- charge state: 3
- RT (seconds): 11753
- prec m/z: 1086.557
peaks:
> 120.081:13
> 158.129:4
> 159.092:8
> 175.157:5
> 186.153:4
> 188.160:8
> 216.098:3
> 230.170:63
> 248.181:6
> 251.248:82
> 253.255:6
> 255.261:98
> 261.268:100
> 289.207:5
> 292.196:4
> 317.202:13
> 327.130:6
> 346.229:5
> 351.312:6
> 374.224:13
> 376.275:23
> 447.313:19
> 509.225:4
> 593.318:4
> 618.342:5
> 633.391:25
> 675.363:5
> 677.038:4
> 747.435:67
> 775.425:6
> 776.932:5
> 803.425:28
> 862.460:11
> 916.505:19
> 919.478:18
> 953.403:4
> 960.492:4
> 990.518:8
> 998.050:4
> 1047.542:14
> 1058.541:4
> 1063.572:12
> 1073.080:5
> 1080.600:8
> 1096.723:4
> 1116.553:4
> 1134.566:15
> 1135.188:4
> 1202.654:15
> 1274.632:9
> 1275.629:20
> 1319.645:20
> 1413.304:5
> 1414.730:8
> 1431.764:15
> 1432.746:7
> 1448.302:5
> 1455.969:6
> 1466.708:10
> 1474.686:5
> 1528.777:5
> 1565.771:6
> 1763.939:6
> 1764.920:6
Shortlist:
- [+229.1629]-SGPFGQLFRPDNFVFGQSGAGN[+0.9840]NWAK[+229.1629]: low
- [+229.1629]-SGPFGQIFRPDNFVFGQSGAGN[+0.9840]NWAK[+229.1629]: low
Fragment annotation (best match): imm F at 120.081, imm W at 159.092, int(QS) at 216.098, cleaved tag at 230.170, a1 at 289.207, b1 at 317.202, int(PDN) at 327.130, a2 at 346.229, b2 at 374.224, y1 at 376.275, y2 at 447.313, b4 at 618.342, y3 at 633.391, b5 at 675.363, y4 at 747.435, a6 at 775.425, b6 at 803.425, y5 at 862.460, b7 at 916.505, y6 at 919.478, y7 at 990.518, y8 at 1047.542, b8 at 1063.572, y9-18 at 1116.553, y9 at 1134.566, b9-17 at 1202.654, y11 at 1319.645, b11-17 at 1414.730, b11 at 1431.764, y12 at 1466.708, b12-17 at 1528.777, y13 at 1565.771

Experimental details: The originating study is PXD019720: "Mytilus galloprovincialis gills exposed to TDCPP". The sample was prepared from Mytilus galloprovincialis. Experimental condition: run type: fraction series; material: gills; mixed conditions: control, solvent control (acetone) and TDCPP 10 µg/L at 7 and 28 days; extract: high pH reversed-phase peptide fraction; fraction: fraction 8. The peptides result from digestion with trypsin. Measurements were performed with LTQ Orbitrap Elite as the instrument.